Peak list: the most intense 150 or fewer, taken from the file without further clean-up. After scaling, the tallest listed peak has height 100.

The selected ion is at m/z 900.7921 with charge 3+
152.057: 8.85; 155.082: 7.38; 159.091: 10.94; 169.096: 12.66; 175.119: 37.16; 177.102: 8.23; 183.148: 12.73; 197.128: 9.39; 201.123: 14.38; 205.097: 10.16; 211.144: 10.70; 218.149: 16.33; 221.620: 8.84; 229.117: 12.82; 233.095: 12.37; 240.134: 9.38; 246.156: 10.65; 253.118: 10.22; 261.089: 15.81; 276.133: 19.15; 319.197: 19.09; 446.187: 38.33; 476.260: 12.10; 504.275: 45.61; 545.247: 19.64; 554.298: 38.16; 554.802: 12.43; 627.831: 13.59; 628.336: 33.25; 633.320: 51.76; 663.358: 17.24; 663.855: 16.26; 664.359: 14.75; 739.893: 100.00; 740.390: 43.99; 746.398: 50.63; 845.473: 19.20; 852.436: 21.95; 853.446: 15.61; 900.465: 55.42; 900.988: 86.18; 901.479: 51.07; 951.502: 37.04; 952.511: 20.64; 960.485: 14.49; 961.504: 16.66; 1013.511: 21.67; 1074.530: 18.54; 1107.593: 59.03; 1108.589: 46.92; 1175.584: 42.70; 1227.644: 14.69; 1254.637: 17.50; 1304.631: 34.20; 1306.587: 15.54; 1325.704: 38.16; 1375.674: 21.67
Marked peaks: 218.149 (y2 +AK), 319.197 (y3 +T), 504.275 (y5 +NA), 633.320 (y6 +E), 746.398 (y7 +I), 845.473 (y8 +V), 960.485 (y9 +D), 1074.530 (y10 +N), 1175.584 (y11 +T), 1304.631 (y12 +E), 1375.674 (y13 +A), 261.089 (b2 +ME), 545.247 (b5 +AGR), 852.436 (b8 +PPL), 951.502 (b9 +V), 476.260 (b9(2+)), 1107.593 (b11 +VG), 554.298 (b11(2+)), 1254.637 (b12 +F), 627.831 (b12(2+)), 1325.704 (b13 +A), 663.358 (b13(2+)), 201.123 (y2-17), 233.095 (a2), 177.102 (internal-GF-28), 183.148 (internal-PL-28), 205.097 (internal-GF), 211.144 (internal-PL), 276.133 (internal-GFA), 554.802 (b11(2+) 13C), 663.855 (b13(2+) 13C), 664.359 (b13(2+) 13C2), 853.446 (b8 13C), 952.511 (b9 13C), 1108.589 (b11 13C)
Putative peptide: MEAGRPPLVVGFAAETNDVIENATAK
Estimated confidence: very strong, 99%
Mods: none
Molecular formula: C117H190N32O39S
Calculated monoisotopic mass: 2699.3589 Da
Precursor mass error: -1.6 ppm
Share of listed intensity explained: 58%
Backbone bonds with an ion: 17 of 25
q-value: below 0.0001
From protein: Coenzyme A biosynthesis bifunctional protein CoaBC (coaBC, Q5LWD4)
Position in protein: 312-337
Precursor neutral mass: 2699.354 Da

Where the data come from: Species in the dataset: Alteromonas macleodii and Ruegeria pomeroyi DSS-3. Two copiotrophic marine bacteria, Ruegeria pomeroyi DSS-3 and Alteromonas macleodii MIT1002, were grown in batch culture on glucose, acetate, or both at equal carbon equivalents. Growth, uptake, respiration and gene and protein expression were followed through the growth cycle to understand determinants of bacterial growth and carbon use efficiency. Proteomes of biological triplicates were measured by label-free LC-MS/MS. Conditions of this sample: strain: DSS-3; material: cells; medium: acetate. Enzymatic digestion was performed using trypsin. The instrument was Orbitrap Fusion.